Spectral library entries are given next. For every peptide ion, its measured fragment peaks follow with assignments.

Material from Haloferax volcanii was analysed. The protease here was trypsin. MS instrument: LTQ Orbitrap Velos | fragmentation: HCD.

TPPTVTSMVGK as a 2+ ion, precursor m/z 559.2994
[
104.0527;4% "imm(M)"
110.0714;3%
126.0559;3%
127.0865;4%
129.1023;12% "y1-H2O"
130.0865;7% "y1-NH3"
147.1128;11% "y1"
153.1023;8%
155.0819;8%
158.0932;3%
171.1127;100% "a2"
175.1180;5%
181.0971;15% "b2-H2O"
186.1237;8% "y2-H2O"
187.1067;4% "y2-NH3"
195.1126;3% "PP internal"
199.1077;38% "b2"
201.1228;6% "TV internal"
204.1344;40% "y2"
270.1451;3%
278.1508;8% "b3-H2O"
280.1657;13% "PTV-H2O internal"
296.1607;7% "b3"
298.1763;8% "PTV internal"
302.1175;7% "TSM-H2O internal"
303.2025;20% "y3"
314.1811;3%
320.1248;6% "TSM internal"
371.1978;5%
381.2123;8%
389.2062;3% "TVTS internal"
391.2013;3%
395.2274;3% "PPTV internal"
399.2225;6% "PTVT internal"
401.1868;5%
419.1952;6% "VTSM internal"
434.2425;10% "y4"
450.2332;6%
460.2486;11% "y9^2"
468.2459;13%
486.2579;11% "PTVTS internal"
496.2733;4% "b5"
502.2352;4%
508.7763;16% "y10^2"
521.2748;15% "y5"
541.3033;10%
565.2983;3%
581.2750;11%
583.3068;5% "PPTVTS internal"
599.2852;19%
617.2941;10% "PTVTSM internal"
622.3229;21% "y6"
638.3477;6%
688.3752;4%
696.3429;5%
698.3588;5%
714.3511;8%
716.3665;6%
721.3906;14% "y7"
813.4131;4%
822.4385;23% "y8"
832.4288;3%
901.4773;4% "y9-H2O"
919.4901;46% "y9"
]
Chance of being right: 0.99

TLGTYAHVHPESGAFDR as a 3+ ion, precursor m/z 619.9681
[
101.0708;8%
110.0711;27% "imm(H)"
120.0808;2% "imm(F)"
126.0913;1%
136.0755;14% "imm(Y)"
142.1223;5%
143.1182;6%
166.0602;2%
169.1333;2%
175.1189;19% "y1"
187.1440;100% "a2"
199.1086;3% "PE-CO internal"
209.1038;6% "AH internal"
209.1402;5% "HV-CO internal"
215.1390;12% "b2"
227.1027;2% "PE internal"
235.1200;3% "HP internal"
237.1361;6% "HV internal"
272.1604;2% "b3"
273.1171;2% "y2-NH3"
304.1293;7% "GTY-H2O internal"
308.1713;5% "AHV internal"
322.1402;2% "GTY internal"
346.1523;2%
356.1830;6%
372.1663;8% "YAH internal"
393.1783;2% "GTYA internal"
417.2389;2%
420.1902;2% "y3-NH3"
439.7054;3% "y8^2"
442.1866;3%
471.2326;2% "YAHV internal"
473.2102;3%
485.2189;2%
502.2403;11%
508.2337;4% "y9^2"
512.2234;3%
530.2348;14%
565.2747;3% "y5"
583.2961;2%
601.3127;5%
611.2901;2%
626.2980;3% "y11^2"
629.3054;8%
652.3053;15% "y6"
661.8166;3% "y12^2"
662.3268;2%
704.2863;2%
727.3761;3%
738.3620;3%
760.3593;2%
766.3602;3%
781.3450;9% "y7"
822.3814;3% "y15^2"
841.3531;2%
861.3716;4% "y8-NH3"
862.3575;1%
878.3995;58% "y8"
997.4556;3% "y9-H2O"
998.4288;2% "y9-NH3"
1015.4609;30% "y9"
1114.5276;11% "y10"
1251.5830;3% "y11"
1322.6284;2% "y12"
]
Chance of being right: 0.99

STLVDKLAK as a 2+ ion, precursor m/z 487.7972
[
110.0711;31%
116.0705;100%
120.0813;6%
129.1022;89% "y1-H2O"
130.0861;21% "y1-NH3"
143.0815;61%
143.1179;4%
147.1127;26% "y1"
155.1187;4%
161.0920;77% "a2"
171.0763;33% "b2-H2O"
175.1185;7%
185.1279;4% "LA internal"
185.1649;30% "LV-CO internal"
187.1440;46% "TL-CO internal"
189.0870;54% "b2"
197.1288;6% "TL-H2O internal"
197.1647;5%
200.1398;4% "y2-H2O"
207.1239;5%
209.0922;5%
213.1603;10% "LV internal"
215.1391;9% "TL internal"
218.1499;38% "y2"
226.1183;24%
235.1178;5%
244.1292;57% "DK internal"
256.1650;7%
275.1255;4%
284.1605;44% "b3-H2O"
302.1708;10% "b3"
315.1649;4%
325.1877;8%
328.1862;13% "LVD internal"
329.2180;4%
331.2341;38% "y3"
339.2029;17%
341.2178;9%
343.1979;19% "VDK internal"
357.2133;17% "DKL internal"
385.2082;7%
393.7563;5% "y7^2"
400.2595;4%
411.2245;4%
414.2378;6%
428.2511;15% "DKLA internal"
438.2706;25%
446.2627;4%
456.2819;45% "LVDK internal"
459.3299;36% "y4"
494.2426;6%
499.3239;4%
527.3193;26%
541.3679;6%
551.3560;13%
556.3430;4% "y5-H2O"
569.3654;29%
574.3564;66% "y5"
622.7952;4%
640.4012;19%
652.4048;5%
673.4251;91% "y6"
739.4519;4%
786.5088;41% "y7"
]
Chance of being right: 0.99